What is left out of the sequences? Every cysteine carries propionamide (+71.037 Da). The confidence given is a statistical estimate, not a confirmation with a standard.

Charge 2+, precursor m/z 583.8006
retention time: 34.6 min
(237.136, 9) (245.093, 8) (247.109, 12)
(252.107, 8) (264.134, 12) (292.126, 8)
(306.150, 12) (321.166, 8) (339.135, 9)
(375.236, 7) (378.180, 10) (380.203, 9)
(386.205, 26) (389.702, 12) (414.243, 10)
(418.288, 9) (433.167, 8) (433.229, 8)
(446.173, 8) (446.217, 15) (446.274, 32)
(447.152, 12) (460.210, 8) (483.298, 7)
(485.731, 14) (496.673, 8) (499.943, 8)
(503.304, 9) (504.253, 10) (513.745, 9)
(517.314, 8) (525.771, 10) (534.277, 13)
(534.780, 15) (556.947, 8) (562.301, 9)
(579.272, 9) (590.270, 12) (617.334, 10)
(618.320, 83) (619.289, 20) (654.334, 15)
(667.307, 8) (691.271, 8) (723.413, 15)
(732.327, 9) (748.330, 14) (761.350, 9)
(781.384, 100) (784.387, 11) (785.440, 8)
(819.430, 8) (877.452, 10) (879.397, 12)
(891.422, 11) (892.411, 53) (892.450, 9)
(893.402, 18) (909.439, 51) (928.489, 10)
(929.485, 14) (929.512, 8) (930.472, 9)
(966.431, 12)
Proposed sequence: SGIQYGDASLR
How sure: very strong
Mods: none
Chemical formula: C49H79N15O18
Mass error: +11.9 ppm
Matched intensity: 41%
Taxon: Homo sapiens
Fragment matches: 375.236: y3; 386.205: b4; 446.217: y8-18(2+); 446.274: y4; 618.320: y6; 781.384: y7; 879.397: b9; 891.422: y8-18; 892.411: y8-17; 909.439: y8

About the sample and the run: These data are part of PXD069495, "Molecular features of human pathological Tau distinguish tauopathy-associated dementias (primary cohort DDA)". Species: Homo sapiens. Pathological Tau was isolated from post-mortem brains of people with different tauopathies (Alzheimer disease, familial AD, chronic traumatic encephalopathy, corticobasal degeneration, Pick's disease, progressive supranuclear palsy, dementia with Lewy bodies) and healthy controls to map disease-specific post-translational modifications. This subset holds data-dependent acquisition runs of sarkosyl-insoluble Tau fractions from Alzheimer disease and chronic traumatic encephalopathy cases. The sample: material: cerebral cortex; clinical group: Alzheimer disease; extract: sarkosyl-insoluble fraction. Digestion protease: trypsin. Tandem mass spectra were obtained on timsTOF Pro.